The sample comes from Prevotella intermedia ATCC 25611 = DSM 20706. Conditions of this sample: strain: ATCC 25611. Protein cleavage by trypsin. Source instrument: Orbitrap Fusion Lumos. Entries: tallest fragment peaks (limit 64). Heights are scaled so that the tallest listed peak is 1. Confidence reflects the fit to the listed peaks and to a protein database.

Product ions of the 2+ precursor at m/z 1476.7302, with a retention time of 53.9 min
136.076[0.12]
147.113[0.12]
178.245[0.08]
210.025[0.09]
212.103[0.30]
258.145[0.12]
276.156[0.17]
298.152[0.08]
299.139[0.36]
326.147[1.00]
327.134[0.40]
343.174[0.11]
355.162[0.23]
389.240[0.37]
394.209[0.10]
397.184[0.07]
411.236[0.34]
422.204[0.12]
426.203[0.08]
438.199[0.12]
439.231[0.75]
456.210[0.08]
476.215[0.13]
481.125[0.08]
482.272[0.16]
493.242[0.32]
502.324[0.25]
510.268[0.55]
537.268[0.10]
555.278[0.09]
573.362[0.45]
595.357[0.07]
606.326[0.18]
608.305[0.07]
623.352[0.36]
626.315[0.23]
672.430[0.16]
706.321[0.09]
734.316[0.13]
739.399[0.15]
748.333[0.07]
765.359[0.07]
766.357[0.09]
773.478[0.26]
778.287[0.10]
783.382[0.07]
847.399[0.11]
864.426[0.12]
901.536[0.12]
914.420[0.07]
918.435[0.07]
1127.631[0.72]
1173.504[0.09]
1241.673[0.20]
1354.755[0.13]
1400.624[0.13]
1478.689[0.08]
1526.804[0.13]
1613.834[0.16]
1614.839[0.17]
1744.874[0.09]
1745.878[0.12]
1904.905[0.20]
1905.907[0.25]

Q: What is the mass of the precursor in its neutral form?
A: 2951.446 Da, found by subtracting 1.00728 from the m/z and multiplying the difference by 2.

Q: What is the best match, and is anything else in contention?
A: YYVPNNIAIC[Carbamidomethyl]MSGDLNPEQTVAIIEK (almost certain)

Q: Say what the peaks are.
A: 136.076 = imm(Y), 147.113 = y1, 212.103 = int PN, 258.145 = y2-H2O, 276.156 = y2, 299.139 = a2, 326.147 = int PNN, 327.134 = b2, 355.162 = int PEQ, 389.240 = y3, 426.203 = b3, 439.231 = int PNNI, 456.210 = int PEQT, 502.324 = y4, 510.268 = int PNNIA, 555.278 = int PEQTV, 573.362 = y5, 623.352 = int PNNIAI, 626.315 = int PEQTVA, 672.430 = y6, 734.316 = b6-NH3, 773.478 = y7, 847.399 = b7-NH3, 864.426 = b7, 901.536 = y8, 918.435 = b8-NH3, 1127.631 = y10, 1241.673 = y11, 1354.755 = y12, 1526.804 = y14, 1613.834 = y15, 1614.839 = y15 13C, 1744.874 = y16, 1745.878 = y16 13C, 1904.905 = y17, 1905.907 = y17 13C

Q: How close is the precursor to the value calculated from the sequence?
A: By calculation the m/z is 1476.7277, which means an error of +1.7 ppm.